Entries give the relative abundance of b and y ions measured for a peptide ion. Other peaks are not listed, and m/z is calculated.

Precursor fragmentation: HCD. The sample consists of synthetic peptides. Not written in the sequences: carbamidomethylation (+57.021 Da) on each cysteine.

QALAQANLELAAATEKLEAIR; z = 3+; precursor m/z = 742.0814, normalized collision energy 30
175.119 | 14 y1
200.103 | 53 b2
313.187 | 43 b3
359.240 | 9 y3
365.235 | 4 y6^2+
384.224 | 13 b4
429.756 | 3 y7^2+
480.280 | 9 y8^2+
488.283 | 12 y4
512.283 | 3 b5
515.798 | 6 y9^2+
551.317 | 9 y10^2+
586.835 | 17 y11^2+
601.367 | 13 y5
643.377 | 14 y12^2+
697.363 | 3 b7
707.899 | 28 y13^2+
729.462 | 10 y6
764.441 | 16 y14^2+
821.462 | 45 y15^2+
856.981 | 100 y16^2+
858.504 | 21 y7
921.010 | 53 y17^2+
939.489 | 7 b9
956.529 | 65 y18^2+
959.552 | 18 y8
1013.071 | 45 y19^2+
1030.589 | 28 y9
1048.589 | 6 y20^2+
1101.626 | 34 y10
1172.663 | 32 y11
1285.747 | 15 y12
1414.790 | 12 y13

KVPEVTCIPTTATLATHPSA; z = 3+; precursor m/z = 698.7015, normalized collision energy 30
177.087 | 7 y2
228.171 | 29 b2
274.140 | 55 y3
411.199 | 18 y4
512.246 | 25 y5
553.334 | 21 b5
583.283 | 62 y6
584.304 | 51 y12^2+
640.846 | 9 y13^2+
649.345 | 7 b12^2+
696.367 | 32 y7
797.415 | 54 y8
814.413 | 69 b7
868.452 | 24 y9
927.497 | 100 b8
969.500 | 29 y10
983.501 | 10 y19^2+
1070.548 | 13 y11
1125.597 | 10 b10
1167.600 | 44 y12

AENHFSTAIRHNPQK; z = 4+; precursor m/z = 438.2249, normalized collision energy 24
147.113 | 16 y1
201.087 | 17 b2
321.854 | 3 y8^3+
372.224 | 5 y3
446.759 | 13 y7^2+
479.257 | 15 y12^3+
482.278 | 21 y8^2+
517.271 | 100 y13^3+
532.802 | 23 y9^2+
535.262 | 3 b14^3+
560.285 | 78 y14^3+
564.283 | 8 b10^2+
576.318 | 19 y10^2+
649.852 | 18 y11^2+
718.381 | 3 y12^2+

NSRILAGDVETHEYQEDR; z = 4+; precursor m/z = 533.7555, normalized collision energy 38
175.119 | 70 y1
179.595 | 2 b3^2+
202.082 | 3 b2
236.137 | 3 b4^2+
290.146 | 38 y2
358.183 | 74 b3
419.188 | 14 y3
471.267 | 59 b4
488.710 | 64 y7^2+
539.233 | 31 y8^2+
547.247 | 30 y4
584.352 | 49 b5
603.755 | 21 y9^2+
653.289 | 25 y10^2+
655.389 | 12 b6
673.324 | 2 y17^3+
710.310 | 93 y5
710.802 | 12 y11^2+
712.410 | 8 b7
739.313 | 20 y12^2+
774.832 | 12 y13^2+
793.384 | 6 b14^2+
827.437 | 26 b8
839.353 | 100 y6
976.412 | 44 y7
1077.460 | 27 y8
1206.502 | 15 y9

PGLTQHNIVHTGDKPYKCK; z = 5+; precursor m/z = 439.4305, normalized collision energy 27
147.113 | 83 y1
155.081 | 43 b2
268.166 | 30 b3
307.143 | 44 y2
317.669 | 23 b6^2+
348.181 | 48 y5^2+
366.533 | 62 b10^3+
374.690 | 100 b7^2+
411.873 | 34 y10^3+
412.228 | 87 y6^2+
431.233 | 87 b8^2+
435.238 | 29 y3
480.767 | 38 b9^2+
498.253 | 29 y8^2+
500.264 | 40 b14^3+
520.605 | 44 y13^3+
548.776 | 96 y9^2+
566.291 | 77 y14^3+
617.306 | 81 y10^2+
642.660 | 40 y16^3+

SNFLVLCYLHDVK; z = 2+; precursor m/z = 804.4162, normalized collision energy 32
147.113 | 9 y1
202.082 | 87 b2
246.181 | 13 y2
349.151 | 100 b3
361.208 | 9 y3
462.235 | 31 b4
467.726 | 1 y7^2+
498.267 | 32 y4
524.268 | 3 y8^2+
561.303 | 10 b5
573.802 | 4 y9^2+
611.351 | 12 y5
630.344 | 5 y10^2+
674.387 | 2 b6
703.879 | 4 y11^2+
760.900 | 1 y12^2+
774.414 | 12 y6
834.418 | 1 b7
934.445 | 34 y7
997.481 | 1 b8
1047.529 | 65 y8
1110.565 | 1 b9
1146.598 | 45 y9
1247.624 | 1 b10
1259.682 | 15 y10
1362.651 | 4 b11
1406.750 | 4 y11
1461.719 | 1 b12

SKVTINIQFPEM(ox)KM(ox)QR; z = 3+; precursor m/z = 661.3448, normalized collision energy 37
175.119 | 25 y1
216.134 | 100 b2
303.178 | 14 y2
315.203 | 53 b3
322.192 | 7 b6^2+
363.175 | 4 y5^2+
378.734 | 3 b7^2+
416.250 | 13 b4
450.213 | 13 y3
476.223 | 28 y7^2+
529.334 | 11 b5
549.757 | 8 y8^2+
578.308 | 9 y4
613.786 | 4 y9^2+
643.377 | 23 b6
670.328 | 2 y10^2+
725.343 | 8 y5
756.461 | 9 b7
783.892 | 3 y12^2+
834.416 | 6 y13^2+
854.386 | 8 y6
884.520 | 8 b8
951.439 | 56 y7
1226.566 | 10 y9
1453.693 | 3 y11

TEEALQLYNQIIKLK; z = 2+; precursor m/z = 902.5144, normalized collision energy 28
147.113 | 21 y1
231.098 | 50 b2
260.197 | 34 y2
360.140 | 48 b3
388.292 | 64 y3
431.177 | 83 b4
501.376 | 34 y4
544.261 | 42 b5
566.858 | 1 y9^2+
614.460 | 13 y5
630.887 | 14 y10^2+
672.320 | 30 b6
687.429 | 22 y11^2+
722.948 | 35 y12^2+
742.519 | 10 y6
772.920 | 4 b13^2+
785.404 | 33 b7
787.469 | 53 y13^2+
829.462 | 1 b14^2+
851.991 | 10 y14^2+
856.561 | 44 y7
948.467 | 13 b8
1019.625 | 100 y8
1062.510 | 4 b9
1132.709 | 82 y9
1190.569 | 11 b10
1260.767 | 83 y10
1303.653 | 13 b11
1373.851 | 26 y11
1416.737 | 11 b12
1444.889 | 10 y12
1573.931 | 5 y13
1657.916 | 6 b14

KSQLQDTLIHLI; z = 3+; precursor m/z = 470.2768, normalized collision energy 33
132.102 | 9 y1
172.600 | 2 b3^2+
216.134 | 14 b2
245.186 | 10 y2
248.168 | 1 y4^2+
293.171 | 5 b5^2+
304.710 | 6 y5^2+
344.193 | 59 b3
350.685 | 2 b6^2+
355.234 | 1 y6^2+
382.245 | 100 y3
401.209 | 8 b7^2+
457.277 | 62 b4
495.329 | 57 y4
582.822 | 2 b10^2+
585.336 | 13 b5
608.413 | 29 y5
639.364 | 1 b11^2+
700.362 | 34 b6
709.461 | 12 y6
801.410 | 13 b7
824.488 | 17 y7
914.494 | 2 b8
1027.578 | 2 b9